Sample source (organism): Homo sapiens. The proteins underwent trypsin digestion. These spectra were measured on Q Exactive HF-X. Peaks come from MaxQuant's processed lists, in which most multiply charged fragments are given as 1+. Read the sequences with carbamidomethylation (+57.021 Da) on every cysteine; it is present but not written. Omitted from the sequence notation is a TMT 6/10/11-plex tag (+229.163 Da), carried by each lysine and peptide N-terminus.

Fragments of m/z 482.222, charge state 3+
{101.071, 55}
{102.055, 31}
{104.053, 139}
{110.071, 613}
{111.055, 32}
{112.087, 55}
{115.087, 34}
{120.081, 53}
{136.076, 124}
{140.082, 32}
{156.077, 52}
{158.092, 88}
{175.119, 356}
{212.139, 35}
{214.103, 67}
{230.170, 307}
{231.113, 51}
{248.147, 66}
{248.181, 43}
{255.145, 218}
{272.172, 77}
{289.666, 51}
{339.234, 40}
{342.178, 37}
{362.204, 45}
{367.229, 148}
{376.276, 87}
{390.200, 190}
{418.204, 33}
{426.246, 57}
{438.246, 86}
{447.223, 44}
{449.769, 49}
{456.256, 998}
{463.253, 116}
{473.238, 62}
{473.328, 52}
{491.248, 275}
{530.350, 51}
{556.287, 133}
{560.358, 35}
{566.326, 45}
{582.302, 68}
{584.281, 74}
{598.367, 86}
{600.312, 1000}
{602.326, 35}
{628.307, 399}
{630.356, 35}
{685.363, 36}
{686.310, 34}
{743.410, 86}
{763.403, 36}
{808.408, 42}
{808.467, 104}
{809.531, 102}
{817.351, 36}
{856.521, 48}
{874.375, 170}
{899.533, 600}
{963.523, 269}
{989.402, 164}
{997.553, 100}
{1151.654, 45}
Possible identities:
- CTHMDDPSPR - secure
Molecular formula: C55[13C]4H94N17[15N]O20S2 | Explained intensity: 63% | Source protein: Carbonic anhydrase 12 (CA12, O43570) | Species: Homo sapiens | Measured neutral mass: 1443.644 Da | Peptide ends: one end was not made by the enzyme
Fragment assignments:
600.312 → a3
456.256 → y4
110.071 → imm(H)
628.307 → b3
175.119 → y1
230.170 → intact tag
491.248 → b2
255.145 → y2-17
390.200 → b1
874.375 → b5
989.402 → b6
104.053 → imm(M)
463.253 → a2
158.092 → y1-17
438.246 → y4-18
272.172 → y2
473.238 → b2-18
112.087 → imm(R-17)
362.204 → a1
342.178 → y3-17
817.351 → y7
686.310 → y6